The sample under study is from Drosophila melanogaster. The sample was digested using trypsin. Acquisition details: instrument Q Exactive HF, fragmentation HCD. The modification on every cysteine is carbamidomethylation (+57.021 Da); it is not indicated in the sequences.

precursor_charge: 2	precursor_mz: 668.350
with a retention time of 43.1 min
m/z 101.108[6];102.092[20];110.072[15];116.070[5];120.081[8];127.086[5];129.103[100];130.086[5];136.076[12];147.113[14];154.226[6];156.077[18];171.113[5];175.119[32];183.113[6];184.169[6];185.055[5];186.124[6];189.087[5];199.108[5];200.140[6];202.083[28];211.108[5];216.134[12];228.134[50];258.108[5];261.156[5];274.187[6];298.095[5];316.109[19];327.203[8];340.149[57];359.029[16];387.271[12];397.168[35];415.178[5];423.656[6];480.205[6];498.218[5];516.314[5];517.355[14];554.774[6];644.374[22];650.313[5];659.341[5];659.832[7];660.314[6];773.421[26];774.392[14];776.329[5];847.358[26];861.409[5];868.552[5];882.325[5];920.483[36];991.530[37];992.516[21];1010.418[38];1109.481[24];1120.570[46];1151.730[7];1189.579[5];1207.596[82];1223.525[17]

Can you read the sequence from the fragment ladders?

From precursor m/z 668.350 and charge 2+, the neutral mass comes to 1334.685 Da.

y series | from C-terminus | start H2O + H+ (19.018):
y1 175.119: +156.101 = R
y2 274.187: +99.068 = V
y3 387.271: +113.084 = L/I
y4 516.314: +129.043 = E
y5 644.374: +128.060 = Q
y6 773.421: +129.047 = E
y7 920.483: +147.062 = F
y9 1120.570: +200.087 = a gap that could be A + E
y10 1207.596: +87.026 = S
Going from the last y ion to the whole peptide (MH+): 128.10 = K

That gives KS[gap 200.087]FEQELVR; these steps do not settle the rest. Read L as L or I.

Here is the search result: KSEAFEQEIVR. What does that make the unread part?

200.087 Da is EA, whose residues add up to 200.080.
Total: 1334.683 Da calculated, 1334.685 Da from the precursor.

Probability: 0.99
Labelled peaks:
175.119  y1
274.187  y2
387.271  y3
516.314  y4
644.374  y5
773.421  y6
920.483  y7
1120.570  y9
1207.596  y10
216.134  b2
1189.579  y10-H2O
199.108  b2-NH3
101.108  a1
659.341  p-H2O^2+
659.832  p-NH3^2+
120.081  imm(F)